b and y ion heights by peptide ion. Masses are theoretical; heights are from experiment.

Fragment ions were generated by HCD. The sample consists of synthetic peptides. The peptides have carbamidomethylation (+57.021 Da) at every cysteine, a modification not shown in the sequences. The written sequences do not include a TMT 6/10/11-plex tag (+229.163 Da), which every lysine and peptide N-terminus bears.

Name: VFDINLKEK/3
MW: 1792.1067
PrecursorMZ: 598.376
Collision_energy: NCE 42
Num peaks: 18
329.239 979 b1
376.276 999 y1
431.792 50 y3++
476.307 160 b2
488.334 80 y4++
505.318 270 y2
545.355 120 y5++
591.334 939 b3
601.897 410 y6++
644.905 40 b7++
659.411 130 y7++
704.418 210 b4
709.426 80 b8++
732.945 290 y8++
862.576 120 y3
931.545 130 b6
975.660 50 y4
1317.814 40 y7

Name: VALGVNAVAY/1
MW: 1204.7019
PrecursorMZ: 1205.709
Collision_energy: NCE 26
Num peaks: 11
329.239 100 b1
400.276 110 b2
513.360 210 b3
570.381 140 b4
669.450 330 b5
783.493 260 b6
806.441 20 y8
854.530 569 b7
877.478 40 y9
953.598 999 b8
1024.635 629 b9

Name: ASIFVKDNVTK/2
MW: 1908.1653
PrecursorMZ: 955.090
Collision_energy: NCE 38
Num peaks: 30
301.207 559 b1
376.276 899 y1
388.239 999 b2
477.323 709 y2
501.323 779 b3
552.863 80 b6++
576.392 210 y3
581.863 140 y6++
610.376 400 b7++
631.398 100 y7++
648.392 889 b4
667.398 330 b8++
690.435 919 y4
704.932 190 y8++
716.932 120 b9++
747.460 460 b5
761.474 80 y9++
767.456 90 b10++
804.990 190 y10++
805.462 440 y5
1104.718 280 b6
1162.720 360 y6
1219.745 609 b7
1261.788 200 y7
1333.788 250 b8
1408.856 250 y8
1432.856 160 b9
1521.940 60 y9
1533.904 80 b10
1608.973 100 y10

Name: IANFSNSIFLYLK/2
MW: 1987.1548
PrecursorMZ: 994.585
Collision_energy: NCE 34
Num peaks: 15
343.254 629 b1
376.276 999 y1
414.291 390 b2
489.360 609 y2
528.334 410 b3
652.423 629 y3
675.403 210 b4
876.478 270 b6
912.576 460 y5
963.510 320 b7
1076.594 300 b8
1223.662 480 b9
1313.767 290 y9
1336.746 410 b10
1499.810 220 b11

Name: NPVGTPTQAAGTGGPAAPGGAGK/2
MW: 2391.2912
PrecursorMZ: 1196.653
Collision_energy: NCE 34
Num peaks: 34
344.213 340 b1
376.276 60 y1
433.297 120 y2
441.266 60 b2
504.334 40 y3
540.334 210 b3
561.356 50 y4
597.356 130 b4
618.377 40 y5
698.403 380 b5
715.430 999 y6
786.467 150 y7
847.955 30 y18++
857.504 20 y8
896.504 40 b7
954.557 120 y9
1011.578 70 y10
1024.562 70 b8
1025.050 90 y22++
1068.600 110 y11
1095.600 80 b9
1166.637 80 b10
1169.648 40 y12
1223.658 30 b11
1226.669 120 y13
1297.706 80 y14
1324.706 40 b12
1368.743 50 y15
1381.727 20 b13
1438.749 40 b14
1606.839 30 b16
1677.876 50 b17
1694.902 60 y18
1852.971 20 y20

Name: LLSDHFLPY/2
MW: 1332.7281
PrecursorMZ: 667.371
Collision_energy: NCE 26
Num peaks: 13
182.081 10 y1
279.134 999 y2
343.254 10 b1
392.218 100 y3
398.232 420 b5++
471.766 839 b6++
528.308 549 b7++
543.370 10 b3
576.834 30 b8++
658.397 150 b4
795.456 210 b5
942.525 320 b6
1055.609 869 b7